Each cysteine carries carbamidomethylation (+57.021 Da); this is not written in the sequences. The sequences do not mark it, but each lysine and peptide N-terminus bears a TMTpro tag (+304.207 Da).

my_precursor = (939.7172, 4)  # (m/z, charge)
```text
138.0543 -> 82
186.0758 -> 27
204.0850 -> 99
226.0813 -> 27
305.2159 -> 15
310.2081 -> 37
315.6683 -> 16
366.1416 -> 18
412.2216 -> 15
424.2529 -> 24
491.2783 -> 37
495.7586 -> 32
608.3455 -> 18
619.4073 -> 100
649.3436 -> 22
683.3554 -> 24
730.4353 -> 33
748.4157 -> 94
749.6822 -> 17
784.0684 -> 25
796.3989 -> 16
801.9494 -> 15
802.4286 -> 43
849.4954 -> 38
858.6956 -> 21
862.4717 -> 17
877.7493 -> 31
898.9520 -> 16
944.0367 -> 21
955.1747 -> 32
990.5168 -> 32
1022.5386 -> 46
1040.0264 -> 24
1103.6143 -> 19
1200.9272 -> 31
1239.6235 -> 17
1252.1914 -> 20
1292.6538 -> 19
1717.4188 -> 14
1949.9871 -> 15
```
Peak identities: y3 +PAK 619.41, y3(2+) 310.21, y5 +TE 849.50, b2 +AD 491.28, b4 +GT 649.34, b5 +V 748.42, b6 +N 862.47, b7 +Q 990.52, b8 +I 1103.61, y4-H2O 730.44, oxonium HexNAc fragment 138.05, oxonium HexNAc-H2O 186.08, oxonium HexNAc 204.09, oxonium HexHexNAc 366.14, Y4(4+) 898.95, Y1(3+) 1022.54, internal TPVN 412.22, internal PVNL 424.25, intact tag 305.22
First choice: ADGTVNQIEGEATPVN(+892.32)LTEPAK via the M+1 peak [90%]
Mods: an N-glycan of composition HexNAc2Hex3 on N16 | Elemental formula: C145[13C]14H262N30[15N]4O68 | Calculated monoisotopic mass: 3753.8440 Da | Protein match: Apolipoprotein D (APOD, P05090) | Residues: 83-104

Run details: Source species: Homo sapiens. Proteins were digested with trypsin. The mass spectrometer used was Orbitrap Astral, with HCD as the fragmentation method.